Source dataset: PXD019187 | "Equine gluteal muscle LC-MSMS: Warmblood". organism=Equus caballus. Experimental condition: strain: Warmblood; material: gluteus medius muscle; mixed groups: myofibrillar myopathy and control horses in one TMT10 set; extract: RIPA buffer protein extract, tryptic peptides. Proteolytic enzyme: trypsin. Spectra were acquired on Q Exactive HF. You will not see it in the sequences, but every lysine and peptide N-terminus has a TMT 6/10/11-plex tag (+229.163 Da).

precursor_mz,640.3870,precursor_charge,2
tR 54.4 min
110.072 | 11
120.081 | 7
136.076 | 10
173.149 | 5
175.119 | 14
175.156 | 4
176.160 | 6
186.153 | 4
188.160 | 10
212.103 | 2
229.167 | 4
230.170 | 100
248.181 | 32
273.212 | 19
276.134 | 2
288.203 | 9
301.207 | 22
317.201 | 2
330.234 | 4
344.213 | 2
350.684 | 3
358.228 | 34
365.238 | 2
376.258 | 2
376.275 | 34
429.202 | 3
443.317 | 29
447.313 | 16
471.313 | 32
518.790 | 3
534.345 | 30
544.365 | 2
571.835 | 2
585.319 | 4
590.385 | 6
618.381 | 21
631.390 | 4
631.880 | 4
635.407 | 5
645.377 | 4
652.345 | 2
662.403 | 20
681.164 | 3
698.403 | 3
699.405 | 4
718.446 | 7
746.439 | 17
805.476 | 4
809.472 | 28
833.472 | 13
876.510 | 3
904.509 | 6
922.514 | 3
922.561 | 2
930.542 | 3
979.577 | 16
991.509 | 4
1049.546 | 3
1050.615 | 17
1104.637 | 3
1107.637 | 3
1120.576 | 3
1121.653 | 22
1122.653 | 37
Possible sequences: {"SSLQTSAK": "90%"}
PTMs: only the fixed ones
Chemical formula: C49[13C]8H100N12[15N]2O18
Monoisotopic mass: 1278.7549 Da
Precursor mass error: +3.5 ppm
Intensity explained: 35%
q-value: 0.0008
Protein's organism: Equus caballus
Observed mass: 1278.759 Da
Assigned peaks:
ion	m/z
y1	376.275
y2	447.313
y3	534.345
y4	635.407
y6	876.510
b1	317.201
b4	645.377
b5	746.439
b6	833.472
b7	904.509
y4-17	618.381
parent-18(2+)	631.390
parent-17(2+)	631.880
cleaved tag	230.170